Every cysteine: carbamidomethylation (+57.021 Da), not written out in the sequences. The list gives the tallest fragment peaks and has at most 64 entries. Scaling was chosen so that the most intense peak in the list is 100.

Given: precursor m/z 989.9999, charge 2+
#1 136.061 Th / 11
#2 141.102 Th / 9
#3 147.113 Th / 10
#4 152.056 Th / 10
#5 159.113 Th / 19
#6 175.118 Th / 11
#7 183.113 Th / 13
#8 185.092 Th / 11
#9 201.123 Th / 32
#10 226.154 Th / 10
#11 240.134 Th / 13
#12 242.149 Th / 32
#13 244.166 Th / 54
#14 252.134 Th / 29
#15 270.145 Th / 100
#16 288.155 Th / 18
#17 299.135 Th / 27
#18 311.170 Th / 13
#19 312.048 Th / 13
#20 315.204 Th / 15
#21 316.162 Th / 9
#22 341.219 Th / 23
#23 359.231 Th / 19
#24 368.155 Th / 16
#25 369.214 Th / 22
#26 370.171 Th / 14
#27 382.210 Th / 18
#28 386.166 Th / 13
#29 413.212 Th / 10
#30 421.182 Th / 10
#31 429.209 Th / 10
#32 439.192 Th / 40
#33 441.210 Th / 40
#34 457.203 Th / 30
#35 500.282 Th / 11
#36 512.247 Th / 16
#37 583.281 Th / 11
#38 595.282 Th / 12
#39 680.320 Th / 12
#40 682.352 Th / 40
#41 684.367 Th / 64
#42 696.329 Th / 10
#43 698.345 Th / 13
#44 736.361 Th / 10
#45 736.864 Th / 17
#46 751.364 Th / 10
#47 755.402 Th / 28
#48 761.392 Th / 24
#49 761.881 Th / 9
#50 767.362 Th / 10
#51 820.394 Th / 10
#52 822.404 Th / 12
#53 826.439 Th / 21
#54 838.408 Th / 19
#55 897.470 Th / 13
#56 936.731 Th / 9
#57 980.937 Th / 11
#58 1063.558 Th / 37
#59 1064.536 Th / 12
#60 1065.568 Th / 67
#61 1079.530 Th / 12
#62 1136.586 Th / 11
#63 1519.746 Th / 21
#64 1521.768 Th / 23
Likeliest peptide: PSGGSAPAAAAPSGGAAPKAEEK
Confidence in the match: probable
Modifications: none; Formula: C83H135N25O31; Theoretical neutral mass: 1977.9756 Da; Precursor mass error: +4.9 ppm; Share of listed intensity explained: 23%; Bond coverage: 8 of 22; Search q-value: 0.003; Source protein: Large ribosomal subunit protein P2 (rplp-2.1, O01504); Species: Caenorhabditis elegans
Fragment ions:
147.113,y1 +K
185.092,b2 +PS
299.135,b4 +GG
386.166,b5 +S
457.203,b6 +A
696.329,b9 +PAA
767.362,b10 +A
838.408,b11 +A
368.155,b5-18
439.192,b6-18
820.394,b11-18
429.209,a6
240.134,internal APA
311.170,internal APAA
370.171,internal PSGGA
382.210,internal PAAAA
441.210,internal PSGGAA

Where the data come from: Organisms in this study: Caenorhabditis elegans and Homo sapiens. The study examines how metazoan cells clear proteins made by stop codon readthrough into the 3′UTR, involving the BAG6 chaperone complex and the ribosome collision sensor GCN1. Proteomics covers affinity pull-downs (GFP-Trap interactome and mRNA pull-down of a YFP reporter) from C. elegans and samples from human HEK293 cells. For digestion, trypsin was used. These are HCD spectra acquired on Q Exactive HF.